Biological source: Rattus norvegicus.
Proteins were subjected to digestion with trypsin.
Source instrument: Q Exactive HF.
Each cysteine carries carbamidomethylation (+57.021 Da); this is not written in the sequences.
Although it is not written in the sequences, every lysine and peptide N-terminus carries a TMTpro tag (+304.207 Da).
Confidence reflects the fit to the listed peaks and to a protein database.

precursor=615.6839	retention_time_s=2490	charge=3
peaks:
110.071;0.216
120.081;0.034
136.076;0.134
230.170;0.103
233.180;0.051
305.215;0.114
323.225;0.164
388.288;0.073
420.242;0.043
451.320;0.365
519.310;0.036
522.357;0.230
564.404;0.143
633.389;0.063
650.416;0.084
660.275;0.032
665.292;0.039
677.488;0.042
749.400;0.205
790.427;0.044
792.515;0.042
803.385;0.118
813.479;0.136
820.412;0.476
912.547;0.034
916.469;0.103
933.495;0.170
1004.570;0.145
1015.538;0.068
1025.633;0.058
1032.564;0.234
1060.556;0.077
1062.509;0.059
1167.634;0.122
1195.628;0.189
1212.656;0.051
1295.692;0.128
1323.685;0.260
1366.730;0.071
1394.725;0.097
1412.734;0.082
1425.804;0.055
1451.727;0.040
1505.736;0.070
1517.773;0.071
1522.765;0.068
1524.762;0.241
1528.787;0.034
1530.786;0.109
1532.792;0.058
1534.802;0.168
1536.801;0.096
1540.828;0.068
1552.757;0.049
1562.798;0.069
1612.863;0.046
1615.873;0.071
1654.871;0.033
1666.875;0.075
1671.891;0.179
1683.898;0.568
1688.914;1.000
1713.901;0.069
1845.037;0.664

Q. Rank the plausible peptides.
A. DREDLVYQAK
Match probability: 99%
Lower-ranked matches: nothing close

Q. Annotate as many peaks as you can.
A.
  136.076 immonium Y
  305.215 cleaved tag
  420.242 b1
  451.320 y1
  522.357 y2
  633.389 y3-NH3
  650.416 y3
  803.385 b4-NH3
  813.479 y4
  820.412 b4
  912.547 y5
  916.469 b5-NH3
  933.495 b5
  1004.570 a6
  1015.538 b6-NH3
  1025.633 y6
  1032.564 b6
  1167.634 a7
  1195.628 b7
  1295.692 a8
  1323.685 b8
  1366.730 a9
  1394.725 b9
  1425.804 y9
  1845.037 p